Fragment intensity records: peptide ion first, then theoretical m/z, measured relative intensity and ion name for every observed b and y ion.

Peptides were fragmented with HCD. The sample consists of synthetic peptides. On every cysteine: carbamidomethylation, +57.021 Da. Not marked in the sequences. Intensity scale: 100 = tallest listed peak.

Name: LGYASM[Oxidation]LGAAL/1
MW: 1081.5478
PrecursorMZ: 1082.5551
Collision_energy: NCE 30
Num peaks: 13
171.113 6 b2
203.139 13 y2
331.198 6 y4
334.176 53 b3
405.213 23 b4
444.282 31 y5
492.245 22 b5
591.317 22 y6
639.281 100 b6
752.365 40 b7
809.386 27 b8
880.423 52 b9
951.460 37 b10

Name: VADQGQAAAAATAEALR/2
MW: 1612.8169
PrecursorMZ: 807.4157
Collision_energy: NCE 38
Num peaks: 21
171.113 29 b2
175.119 33 y1
286.140 16 b3
288.203 6 y2
359.240 28 y3
414.198 7 b4
471.220 5 b5
488.283 6 y4
559.320 12 y5
599.278 3 b6
660.367 23 y6
670.315 3 b7
731.405 36 y7
802.442 60 y8
873.479 87 y9
944.516 100 y10
1015.553 91 y11
1143.612 18 y12
1200.633 53 y13
1328.692 3 y14
1443.719 3 y15

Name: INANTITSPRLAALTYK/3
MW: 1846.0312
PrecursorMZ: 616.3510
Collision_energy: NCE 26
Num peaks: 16
147.113 2 y1
228.134 27 b2
299.171 7 b3
310.176 4 y2
411.224 2 y3
413.214 2 b4
516.814 2 y9++
560.330 6 y10++
610.854 23 y11++
667.396 22 y12++
717.919 30 y13++
718.915 4 b14++
774.941 37 y14++
810.459 100 y15++
850.970 6 b16++
867.481 65 y16++

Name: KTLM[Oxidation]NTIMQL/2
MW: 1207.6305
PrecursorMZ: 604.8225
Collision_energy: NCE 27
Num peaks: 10
132.102 16 y1
260.160 26 y2
353.184 12 b6++
391.201 16 y3
409.726 16 b7++
490.269 10 b4
705.360 24 b6
818.444 100 b7
949.485 81 b8
1077.543 19 b9

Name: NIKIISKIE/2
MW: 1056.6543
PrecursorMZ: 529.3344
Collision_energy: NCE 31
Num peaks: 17
148.060 27 y1
228.134 74 b2
261.145 63 y2
356.229 19 b3
389.239 20 y3
399.266 12 b7++
415.771 100 y7++
455.808 62 b8++
469.313 66 b4
472.313 19 y8++
476.271 42 y4
582.397 39 b5
589.356 69 y5
669.429 16 b6
702.440 75 y6
797.524 42 b7
830.535 83 y7

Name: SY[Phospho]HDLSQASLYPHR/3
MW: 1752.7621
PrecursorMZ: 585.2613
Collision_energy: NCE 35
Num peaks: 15
175.119 45 y1
205.119 14 y3++
286.651 6 y4++
312.178 13 y2
409.231 100 y3
468.128 5 b3
572.294 69 y4
583.155 35 b4
685.378 35 y5
696.239 30 b5
772.410 52 y6
783.271 16 b6
843.447 26 y7
911.329 7 b7
982.367 5 b8

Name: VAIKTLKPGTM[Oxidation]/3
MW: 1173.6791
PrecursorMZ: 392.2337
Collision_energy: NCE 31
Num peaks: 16
166.053 31 y1
171.113 21 b2
267.101 8 y2
284.197 1 b3
324.122 3 y3
382.205 2 y7++
421.175 100 y4
446.252 40 y8++
502.794 5 y9++
513.340 3 b5
538.313 21 y10++
549.270 21 y5
626.424 3 b6
662.354 19 y6
763.402 48 y7
891.497 16 y8

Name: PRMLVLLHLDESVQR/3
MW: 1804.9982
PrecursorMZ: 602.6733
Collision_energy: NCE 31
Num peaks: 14
175.119 42 y1
480.794 67 b8++
489.278 17 y4
492.249 75 y8++
537.336 17 b9++
594.850 25 b10++
597.354 42 b5
618.321 33 y5
710.438 42 b6
733.348 83 y6
823.522 100 b7
846.432 83 y7
960.581 17 b8
983.490 17 y8

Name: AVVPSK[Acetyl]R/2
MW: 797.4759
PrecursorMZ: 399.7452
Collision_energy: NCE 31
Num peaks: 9
171.113 37 b2
175.119 6 y1
265.158 31 y4++
270.181 2 b3
314.692 2 y5++
345.224 2 y2
432.257 11 y3
529.309 100 y4
628.378 22 y5

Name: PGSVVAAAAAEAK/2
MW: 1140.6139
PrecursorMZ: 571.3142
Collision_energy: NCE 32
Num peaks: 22
147.113 14 y1
155.081 41 b2
218.150 27 y2
242.114 62 b3
341.182 60 b4
347.193 10 y3
418.230 15 y4
440.250 21 b5
489.267 17 y5
511.287 8 b6
560.304 26 y6
582.325 6 b7
631.341 45 y7
653.362 6 b8
702.378 100 y8
724.399 5 b9
795.436 2 b10
801.446 80 y9
900.515 15 y10
924.479 3 b11
987.547 20 y11
1044.568 32 y12

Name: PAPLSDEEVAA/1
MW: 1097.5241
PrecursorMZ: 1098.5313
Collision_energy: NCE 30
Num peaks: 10
169.097 36 b2
266.150 35 b3
379.234 23 b4
466.266 19 b5
581.293 17 b6
710.336 30 b7
839.378 90 b8
930.441 10 y9
938.447 100 b9
1009.484 38 b10

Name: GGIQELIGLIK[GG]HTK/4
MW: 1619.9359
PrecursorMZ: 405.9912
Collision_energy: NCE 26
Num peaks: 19
115.050 3 b2
147.113 4 y1
228.134 4 b3
248.160 6 y2
304.187 3 y7+++
341.882 7 y8+++
356.193 5 b4
370.724 7 y5++
385.219 6 y3
427.266 12 y6++
455.777 100 y7++
485.235 25 b5
512.319 51 y8++
568.861 5 y9++
598.320 19 b6
627.357 13 y4
633.382 3 y10++
740.441 10 y5
910.547 6 y7

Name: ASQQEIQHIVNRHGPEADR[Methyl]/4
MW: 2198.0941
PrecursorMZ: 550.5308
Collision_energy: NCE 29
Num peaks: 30
159.076 20 b2
189.135 15 y1
301.151 1 y5++
304.162 3 y2
329.661 2 y6++
375.199 3 y3
398.191 1 y7++
415.194 2 b4
426.562 1 y11+++
472.248 17 y12+++
476.241 2 y8++
504.241 1 y4
514.934 9 y13+++
533.263 16 y9++
552.629 27 y14+++
582.797 40 y10++
595.643 46 y15+++
601.294 1 y5
632.654 100 b17+++
638.329 61 y16+++
639.339 36 y11++
658.315 5 y6
681.016 23 y17+++
707.869 29 y12++
710.026 27 y18+++
771.898 19 y13++
795.374 4 y7
828.440 8 y14++
892.961 7 y15++
956.990 3 y16++

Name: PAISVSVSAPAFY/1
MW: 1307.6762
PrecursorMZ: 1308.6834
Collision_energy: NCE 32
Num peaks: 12
169.097 95 b2
182.081 4 y1
282.181 100 b3
329.150 31 y2
369.213 99 b4
468.282 31 b5
497.239 88 y4
555.314 52 b6
568.277 16 y5
654.382 12 b7
741.414 18 b8
812.451 22 b9